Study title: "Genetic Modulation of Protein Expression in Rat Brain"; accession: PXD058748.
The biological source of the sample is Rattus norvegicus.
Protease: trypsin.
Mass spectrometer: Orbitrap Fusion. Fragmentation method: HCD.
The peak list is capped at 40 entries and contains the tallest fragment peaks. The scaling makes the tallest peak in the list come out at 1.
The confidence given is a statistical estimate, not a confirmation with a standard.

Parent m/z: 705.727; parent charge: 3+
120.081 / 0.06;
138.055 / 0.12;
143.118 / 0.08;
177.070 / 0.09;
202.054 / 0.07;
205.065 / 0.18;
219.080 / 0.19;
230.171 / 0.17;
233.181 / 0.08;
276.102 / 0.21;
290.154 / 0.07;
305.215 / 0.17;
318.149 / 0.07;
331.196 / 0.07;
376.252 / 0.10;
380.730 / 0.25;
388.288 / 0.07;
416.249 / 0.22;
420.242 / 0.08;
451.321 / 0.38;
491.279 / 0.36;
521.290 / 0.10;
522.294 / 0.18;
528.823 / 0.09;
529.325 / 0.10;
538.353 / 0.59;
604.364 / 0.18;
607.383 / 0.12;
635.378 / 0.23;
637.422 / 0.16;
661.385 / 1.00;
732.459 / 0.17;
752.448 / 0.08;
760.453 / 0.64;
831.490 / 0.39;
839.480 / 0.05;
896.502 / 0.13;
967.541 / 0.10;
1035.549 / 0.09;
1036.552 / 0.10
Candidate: [TMTpro]-ADIGVAM[Oxidation]GIAGSDVSK[TMTpro] (0.99)
PTMs: a TMTpro tag on the N-terminus, oxidation on M7 and a TMTpro tag on K16 | Monoisotopic mass: 2114.1539 Da | Bond coverage: 14 of 15 | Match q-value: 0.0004 | From protein: Sodium/potassium-transporting ATPase subunit alpha-3 (Atp1a3, P06687) | Taxon: Rattus norvegicus | Measured neutral mass: 2114.159 Da | Residues the ladder does not order: M7-G8
Interpreted peaks: int. M[Oxidation]G-28 = 177.070, int. M[Oxidation]G = 205.065, int. AM[Oxidation] = 219.080, int. AM[Oxidation]G = 276.102, intact tag = 305.215, int. VAM[Oxidation] = 318.149, b1 = 376.252, y5^2 = 420.242, y1 = 451.321, b2 = 491.279, y2 = 538.353, b3 = 604.364, y3 = 637.422, b4 = 661.385, a5 = 732.459, y4 = 752.448, b5 = 760.453, b6 = 831.490, y5 = 839.480, y6 = 896.502, y7 = 967.541, b8 = 1035.549, b8+i = 1036.552